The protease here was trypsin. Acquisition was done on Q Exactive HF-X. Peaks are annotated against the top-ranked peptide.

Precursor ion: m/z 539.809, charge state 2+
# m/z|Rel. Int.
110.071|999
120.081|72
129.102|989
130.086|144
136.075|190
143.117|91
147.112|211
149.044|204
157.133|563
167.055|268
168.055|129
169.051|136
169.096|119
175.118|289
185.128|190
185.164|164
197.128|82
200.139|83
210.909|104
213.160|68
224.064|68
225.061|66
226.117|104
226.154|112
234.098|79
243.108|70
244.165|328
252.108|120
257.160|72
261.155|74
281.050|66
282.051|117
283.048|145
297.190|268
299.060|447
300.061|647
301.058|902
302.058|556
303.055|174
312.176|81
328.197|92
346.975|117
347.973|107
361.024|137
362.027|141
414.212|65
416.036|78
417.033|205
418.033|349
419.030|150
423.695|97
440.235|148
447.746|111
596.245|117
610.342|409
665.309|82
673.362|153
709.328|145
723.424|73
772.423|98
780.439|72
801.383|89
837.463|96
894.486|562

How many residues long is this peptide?
It contains 11 residues.

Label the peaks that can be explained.
175.118: y1 +R
312.176: y2 +H
440.235: y3 +Q
610.342: y5 +AV
723.424: y6 +I
780.439: y7 +G
837.463: y8 +G
894.486: y9 +G
447.746: y9(2+)
185.128: b2 +AL
157.133: a2
110.071: imm. H

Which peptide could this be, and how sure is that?
#1 ALGGGIAVQHR - high, 99%

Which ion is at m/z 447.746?
Assignment for m/z 447.746: y9(2+), i.e. the last 9 residues (GGGIAVQHR), charge 2+.

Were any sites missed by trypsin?
None were missed.

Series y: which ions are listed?
y1, y2, y3, y5, y6, y7, y8 and y9.